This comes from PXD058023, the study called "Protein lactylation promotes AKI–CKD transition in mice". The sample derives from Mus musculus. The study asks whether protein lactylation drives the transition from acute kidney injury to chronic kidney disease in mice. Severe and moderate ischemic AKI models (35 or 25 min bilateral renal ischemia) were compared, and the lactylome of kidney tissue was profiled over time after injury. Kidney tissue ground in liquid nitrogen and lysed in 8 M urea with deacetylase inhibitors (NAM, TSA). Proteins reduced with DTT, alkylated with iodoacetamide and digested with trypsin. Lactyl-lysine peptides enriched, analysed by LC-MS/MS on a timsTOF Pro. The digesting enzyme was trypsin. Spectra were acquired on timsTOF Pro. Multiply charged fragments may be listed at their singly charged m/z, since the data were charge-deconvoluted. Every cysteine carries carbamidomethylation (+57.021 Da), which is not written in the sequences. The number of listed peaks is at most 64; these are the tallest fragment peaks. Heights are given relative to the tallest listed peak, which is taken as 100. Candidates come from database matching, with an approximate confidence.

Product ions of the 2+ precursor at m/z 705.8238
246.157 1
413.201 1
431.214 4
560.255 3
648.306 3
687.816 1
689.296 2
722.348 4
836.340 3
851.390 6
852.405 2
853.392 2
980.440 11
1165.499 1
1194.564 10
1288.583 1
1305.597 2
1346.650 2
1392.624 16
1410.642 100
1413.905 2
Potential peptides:
* DTK[+86.0368]EEM[+15.9949]SELAR (confidence 0.90)
Mods: hydroxyisobutyrylation on K3 and oxidation on M6; Elemental formula: C56H95N15O25S; Theoretical neutral mass: 1409.6344 Da; Error: -1.0 ppm; Matched intensity: 84%; Taxon: Mus musculus; Neutral mass: 1409.633 Da; Order not fixed by the main ion series: S7-L9, A10-R11
Assigned peaks: 1410.642 prec, 980.440 y(8), 1194.564 y(9), 851.390 y(7), 431.214 b(3), 722.348 y(6), 836.340 b(6), 560.255 b(4), 648.306 y(10)(2+), 689.296 b(5), 1165.499 b(9), 413.201 b(3)-H2O, 246.157 y(2)